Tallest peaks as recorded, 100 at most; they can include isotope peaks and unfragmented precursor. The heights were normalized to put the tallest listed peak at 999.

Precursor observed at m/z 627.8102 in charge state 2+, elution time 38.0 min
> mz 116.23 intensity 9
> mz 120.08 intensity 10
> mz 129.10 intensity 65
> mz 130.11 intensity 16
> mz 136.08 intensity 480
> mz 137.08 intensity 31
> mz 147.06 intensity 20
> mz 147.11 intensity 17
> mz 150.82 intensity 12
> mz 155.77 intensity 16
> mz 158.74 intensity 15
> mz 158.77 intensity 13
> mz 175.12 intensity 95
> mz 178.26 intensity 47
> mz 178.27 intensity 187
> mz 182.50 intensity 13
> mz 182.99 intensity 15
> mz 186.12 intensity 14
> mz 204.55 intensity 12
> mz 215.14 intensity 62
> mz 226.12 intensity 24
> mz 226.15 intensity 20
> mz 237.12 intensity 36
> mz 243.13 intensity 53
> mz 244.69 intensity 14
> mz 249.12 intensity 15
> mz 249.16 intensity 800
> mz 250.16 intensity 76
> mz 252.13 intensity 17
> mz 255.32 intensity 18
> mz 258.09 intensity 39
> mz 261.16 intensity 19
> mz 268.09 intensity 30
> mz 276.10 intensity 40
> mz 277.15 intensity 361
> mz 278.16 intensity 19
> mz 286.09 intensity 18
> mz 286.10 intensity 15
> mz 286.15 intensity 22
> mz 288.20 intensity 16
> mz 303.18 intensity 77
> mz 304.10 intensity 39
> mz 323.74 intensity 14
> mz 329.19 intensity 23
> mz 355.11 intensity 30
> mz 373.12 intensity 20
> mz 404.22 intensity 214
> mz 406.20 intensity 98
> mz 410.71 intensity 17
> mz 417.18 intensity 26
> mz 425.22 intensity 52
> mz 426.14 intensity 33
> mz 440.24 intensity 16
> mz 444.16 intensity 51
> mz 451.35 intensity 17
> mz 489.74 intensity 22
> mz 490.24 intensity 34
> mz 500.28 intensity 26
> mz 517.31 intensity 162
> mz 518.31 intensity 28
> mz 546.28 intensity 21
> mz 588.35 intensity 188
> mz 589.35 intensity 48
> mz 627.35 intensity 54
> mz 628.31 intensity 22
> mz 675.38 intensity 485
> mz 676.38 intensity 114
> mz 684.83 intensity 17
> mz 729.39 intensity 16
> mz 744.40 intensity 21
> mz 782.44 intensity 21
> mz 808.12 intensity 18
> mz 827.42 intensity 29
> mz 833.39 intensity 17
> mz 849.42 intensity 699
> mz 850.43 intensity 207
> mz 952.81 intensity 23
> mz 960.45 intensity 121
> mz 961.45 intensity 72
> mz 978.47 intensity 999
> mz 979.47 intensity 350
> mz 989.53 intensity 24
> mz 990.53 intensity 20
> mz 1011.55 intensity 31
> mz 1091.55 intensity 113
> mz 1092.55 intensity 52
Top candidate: YLEC[+71.0371]SALTQR, 90%
Theoretical neutral mass: 1253.6074 Da
Matched intensity: 83%
Bond coverage: 9 of 9
Peak identities: imm(Y) (136.08); imm(Y) 13C (137.08); y1 (175.12); internal LT (215.14); internal LE (243.13); a2 (249.16); a2 13C (250.16); internal EC[+71.0371]-CO (276.10); b2 (277.15); b2 13C (278.16); internal EC[+71.0371]-H2O (286.09); y2-NH3 (286.15); y2 (303.18); internal EC[+71.0371] (304.10); y6-H2O++ (329.19); y3 (404.22); b3 (406.20); internal LEC[+71.0371] (417.18); y7++ (425.22); y8++ (489.74); y4-NH3 (500.28); y4 (517.31); y4 13C (518.31); y9++ (546.28); y5 (588.35); y5 13C (589.35); y6 (675.38); y6 13C (676.38); b7-H2O (833.39); y7 (849.42); y7 13C (850.43); y8-H2O (960.45); y8-H2O 13C (961.45); y8 (978.47); y8 13C (979.47); y9 (1091.55); y9 13C (1092.55)

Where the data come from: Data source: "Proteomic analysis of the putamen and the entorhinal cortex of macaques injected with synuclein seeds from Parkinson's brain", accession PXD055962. Experimental condition: organism: Papio (baboon). The protein sample was treated with trypsin for digestion. Run on Orbitrap Fusion Lumos, fragmented with HCD.